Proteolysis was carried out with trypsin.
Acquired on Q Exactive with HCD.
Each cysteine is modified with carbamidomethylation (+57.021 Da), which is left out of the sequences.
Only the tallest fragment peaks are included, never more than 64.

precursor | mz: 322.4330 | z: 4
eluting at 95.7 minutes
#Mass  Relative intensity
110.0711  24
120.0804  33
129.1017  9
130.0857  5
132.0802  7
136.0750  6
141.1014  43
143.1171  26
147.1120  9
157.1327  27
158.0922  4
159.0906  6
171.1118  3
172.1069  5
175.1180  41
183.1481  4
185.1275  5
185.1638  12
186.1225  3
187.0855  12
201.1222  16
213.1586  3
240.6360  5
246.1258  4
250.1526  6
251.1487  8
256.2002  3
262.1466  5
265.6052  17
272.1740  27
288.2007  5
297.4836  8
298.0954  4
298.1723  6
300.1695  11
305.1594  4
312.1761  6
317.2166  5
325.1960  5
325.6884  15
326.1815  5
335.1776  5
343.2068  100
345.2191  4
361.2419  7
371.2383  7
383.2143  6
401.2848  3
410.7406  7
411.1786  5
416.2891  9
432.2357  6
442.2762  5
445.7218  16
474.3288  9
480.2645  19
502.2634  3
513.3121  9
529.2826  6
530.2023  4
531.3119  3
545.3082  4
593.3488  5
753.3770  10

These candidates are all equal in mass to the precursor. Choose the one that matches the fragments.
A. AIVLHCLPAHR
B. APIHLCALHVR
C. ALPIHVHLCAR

Final answer: A, AIVLHCLPAHR.

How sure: 99%
Interpreted peaks:
| m/z | ion |
|---|---|
| 110.0711 | Imm-H |
| 157.1327 | a2 |
| 158.0922 | y1-NH3 |
| 175.1180 | y1 |
| 185.1275 | b2 |
| 240.6360 | y4++ |
| 256.2002 | a3 |
| 297.4836 | y7+++ |
| 312.1761 | y2 |
| 335.1776 | y8+++ |
| 383.2143 | y3 |
| 411.1786 | int. LHC |
| 445.7218 | y7++ |
| 480.2645 | y4 |
| 502.2634 | y8++ |
| 593.3488 | y5 |
| 753.3770 | y6 |